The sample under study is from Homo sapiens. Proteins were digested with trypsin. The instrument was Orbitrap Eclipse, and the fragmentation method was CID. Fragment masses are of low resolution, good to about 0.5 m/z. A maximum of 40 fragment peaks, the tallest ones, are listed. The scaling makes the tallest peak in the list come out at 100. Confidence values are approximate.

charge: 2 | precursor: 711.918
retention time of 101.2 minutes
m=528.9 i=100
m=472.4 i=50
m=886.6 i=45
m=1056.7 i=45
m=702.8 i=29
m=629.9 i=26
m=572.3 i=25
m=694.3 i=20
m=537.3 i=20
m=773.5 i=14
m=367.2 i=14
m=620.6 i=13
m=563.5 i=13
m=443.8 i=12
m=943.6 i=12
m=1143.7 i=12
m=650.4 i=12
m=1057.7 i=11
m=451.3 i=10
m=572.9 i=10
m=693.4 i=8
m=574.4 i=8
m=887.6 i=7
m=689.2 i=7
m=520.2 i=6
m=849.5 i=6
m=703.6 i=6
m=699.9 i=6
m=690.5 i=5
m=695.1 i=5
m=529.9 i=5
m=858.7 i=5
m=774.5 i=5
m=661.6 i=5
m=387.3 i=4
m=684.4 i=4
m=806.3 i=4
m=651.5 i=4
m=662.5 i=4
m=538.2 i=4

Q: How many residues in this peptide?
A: Its length is 11 residues.

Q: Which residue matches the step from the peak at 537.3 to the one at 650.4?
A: Difference 113.1, in line with leucine or isoleucine (L/I) (residue mass 113.1).

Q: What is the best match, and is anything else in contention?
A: (+304.21)-GLVQALGLSNF [almost certain, 99%]

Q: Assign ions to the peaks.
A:
* 367.2 = y3
* 520.2 = y5-NH3
* 537.3 = y5
* 538.2 = y5+i
* 574.4 = b3
* 650.4 = y6
* 651.5 = y6+i
* 684.4 = b4-H2O
* 702.8 = precursor-H2O²⁺
* 773.5 = b5
* 774.5 = b5+i
* 849.5 = y8
* 858.7 = a6
* 886.6 = b6
* 887.6 = b6+i
* 943.6 = b7
* 1056.7 = b8
* 1057.7 = b8+i
* 1143.7 = b9